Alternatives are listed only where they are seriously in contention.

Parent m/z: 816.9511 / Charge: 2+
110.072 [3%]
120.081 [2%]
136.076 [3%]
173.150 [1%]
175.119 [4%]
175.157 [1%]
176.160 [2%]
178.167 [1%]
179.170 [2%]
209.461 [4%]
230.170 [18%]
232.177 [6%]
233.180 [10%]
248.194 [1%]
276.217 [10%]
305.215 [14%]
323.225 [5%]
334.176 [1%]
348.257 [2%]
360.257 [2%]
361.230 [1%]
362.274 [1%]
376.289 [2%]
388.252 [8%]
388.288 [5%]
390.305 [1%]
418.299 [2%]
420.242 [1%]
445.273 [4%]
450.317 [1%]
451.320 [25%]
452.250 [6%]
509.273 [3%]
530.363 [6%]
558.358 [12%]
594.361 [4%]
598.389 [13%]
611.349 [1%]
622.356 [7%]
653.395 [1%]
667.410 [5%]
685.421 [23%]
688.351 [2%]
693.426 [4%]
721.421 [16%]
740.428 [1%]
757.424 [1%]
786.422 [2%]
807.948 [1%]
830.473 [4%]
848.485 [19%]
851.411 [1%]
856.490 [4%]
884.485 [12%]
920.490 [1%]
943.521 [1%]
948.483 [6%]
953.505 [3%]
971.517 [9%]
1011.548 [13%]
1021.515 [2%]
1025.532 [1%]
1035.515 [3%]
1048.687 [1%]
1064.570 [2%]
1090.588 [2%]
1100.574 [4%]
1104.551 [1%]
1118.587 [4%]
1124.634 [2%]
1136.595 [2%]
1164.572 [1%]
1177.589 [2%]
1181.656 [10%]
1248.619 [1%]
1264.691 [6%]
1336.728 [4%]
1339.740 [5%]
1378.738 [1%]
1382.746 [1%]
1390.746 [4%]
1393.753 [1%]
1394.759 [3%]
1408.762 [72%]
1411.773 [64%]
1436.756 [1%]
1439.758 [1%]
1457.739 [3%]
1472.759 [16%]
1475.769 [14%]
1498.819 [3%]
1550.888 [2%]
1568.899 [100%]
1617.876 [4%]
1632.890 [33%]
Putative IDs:
1. (+304.21)-M(+15.99)GLYYSFK(+304.21)	firm
Mods: a TMTpro tag on the N-terminus, oxidation on M1 and a TMTpro tag on K8
Chemical formula: C65[13C]14H119N11[15N]4O19S
Monoisotopic mass: 1631.8878 Da
Explained intensity: 36%
Cleavages seen: 7 of 7
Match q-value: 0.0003
Source protein: 15-hydroxyprostaglandin dehydrogenase [NAD(+)] (HPGD, A0A9F2QZZ5)
Protein positions: 200-207
Measured neutral mass: 1631.888 Da
Stretches of unproven order: none
Fragment assignments: 451.320 -> y1 | 598.389 -> y2 | 685.421 -> y3 | 848.485 -> y4 | 1011.548 -> y5 | 1124.634 -> y6 | 1181.656 -> y7 | 452.250 -> b1 | 509.273 -> b2 | 622.356 -> b3 | 948.483 -> b5 | 1035.515 -> b6 | 667.410 -> y3-H2O | 830.473 -> y4-H2O | 445.273 -> b2-CH4SO | 558.358 -> b3-CH4SO | 721.421 -> b4-CH4SO | 884.485 -> b5-CH4SO | 971.517 -> b6-CH4SO | 1118.587 -> b7-CH4SO | 1164.572 -> b7-H2O | 594.361 -> a3 | 920.490 -> a5 | 807.948 -> parent-H2O^2 | 1632.890 -> parent | 334.176 -> int(GLY) | 120.081 -> Imm-F | 136.076 -> Imm-Y | 305.215 -> cleaved tag

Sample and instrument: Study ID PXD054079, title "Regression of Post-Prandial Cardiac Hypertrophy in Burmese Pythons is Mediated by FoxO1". This one is from Python bivittatus. Sample conditions: material: heart ventricle tissue; mixed: pooled feeding timepoints (TMT multiplex). The proteins underwent trypsin digestion. The peptides were measured on Q Exactive HF-X. Fragment peaks have been charge-reduced to 1+ wherever their charge could be determined.